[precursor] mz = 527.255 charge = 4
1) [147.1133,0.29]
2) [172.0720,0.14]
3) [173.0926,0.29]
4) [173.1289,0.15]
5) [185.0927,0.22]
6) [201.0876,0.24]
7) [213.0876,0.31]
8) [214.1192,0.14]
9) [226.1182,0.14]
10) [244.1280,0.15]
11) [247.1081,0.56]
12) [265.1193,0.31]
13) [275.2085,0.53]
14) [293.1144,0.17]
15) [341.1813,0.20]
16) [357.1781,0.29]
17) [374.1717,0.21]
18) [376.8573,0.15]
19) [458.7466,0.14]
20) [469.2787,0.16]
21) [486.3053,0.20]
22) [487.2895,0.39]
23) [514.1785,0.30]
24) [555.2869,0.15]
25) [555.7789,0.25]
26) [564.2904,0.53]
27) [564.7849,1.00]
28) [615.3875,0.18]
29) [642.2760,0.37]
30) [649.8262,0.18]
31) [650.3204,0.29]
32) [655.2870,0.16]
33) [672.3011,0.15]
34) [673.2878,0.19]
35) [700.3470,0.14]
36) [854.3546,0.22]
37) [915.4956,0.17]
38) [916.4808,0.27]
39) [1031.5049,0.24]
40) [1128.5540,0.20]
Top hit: EYVNTTVGNPDGEDKPN(+0.98)KK (0.98)
PTMs: deamidation on N17 | Molecular formula: C89H140N24O35 | Monoisotopic mass: 2104.9913 Da | Explained intensity: 64% | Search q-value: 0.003 | Precursor neutral mass: 2104.991 Da | Residues the ladder does not order: E1-Y2, V3-V7, G8-N9, G12-D14, P16-N17
Assigned peaks: 564.7849 is y10^2, 275.2085 is y2, 487.2895 is y4, 642.2760 is internal PDGEDK, 265.1193 is a2, 213.0876 is internal PD, 514.1785 is internal PDGED, 147.1133 is y1, 650.3204 is y12^2, 916.4808 is y8, 555.7789 is y10-18^2, 1031.5049 is y9, 185.0927 is internal PD-28, 374.1717 is b3-18, 1128.5540 is y10, 341.1813 is internal DKP, 615.3875 is y5, 293.1144 is b2, 469.2787 is y4-18, 376.8573 is y10^3, 244.1280 is internal DK, 172.0720 is internal GN, 214.1192 is internal VN, 458.7466 is y8^2

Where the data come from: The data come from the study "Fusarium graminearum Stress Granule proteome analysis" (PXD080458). The sample was obtained from Fusarium graminearum. Recorded for this sample: extract: stress granule-enriched fraction. Digested with trypsin. Mass spectrometer: Q Exactive.